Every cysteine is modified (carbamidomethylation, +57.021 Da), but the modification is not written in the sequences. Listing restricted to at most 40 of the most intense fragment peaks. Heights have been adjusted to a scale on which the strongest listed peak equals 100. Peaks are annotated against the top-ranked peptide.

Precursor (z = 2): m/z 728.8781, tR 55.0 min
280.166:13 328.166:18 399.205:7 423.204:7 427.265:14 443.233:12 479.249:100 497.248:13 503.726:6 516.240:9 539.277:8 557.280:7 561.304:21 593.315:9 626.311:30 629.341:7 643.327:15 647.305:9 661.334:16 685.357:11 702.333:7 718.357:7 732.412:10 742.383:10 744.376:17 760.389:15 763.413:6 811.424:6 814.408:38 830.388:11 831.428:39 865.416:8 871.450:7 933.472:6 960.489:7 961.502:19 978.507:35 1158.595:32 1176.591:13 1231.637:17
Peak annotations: y(4) at 479.249; y(5) at 626.311; b(6) at 647.305; b(7) at 760.389; b(8) at 831.428; b(9) at 978.507; b(11) at 1176.591; b(5)-NH3 at 516.240; b(7)-H2O at 742.383; b(8)-NH3 at 814.408; b(9)-H2O at 960.489; b(11)-H2O at 1158.595
Best hit: FGISQNIAFPTVY (confidence 0.90)
PTMs: none
Formula: C70H101N15O19
Calculated mass: 1455.7398 Da
Mass error: +1.3 ppm
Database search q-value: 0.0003
Cleavage: one end was not made by the enzyme

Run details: Sample organism: Flavobacterium johnsoniae. Proteolytic enzyme: trypsin. Which instrument? timsTOF Pro.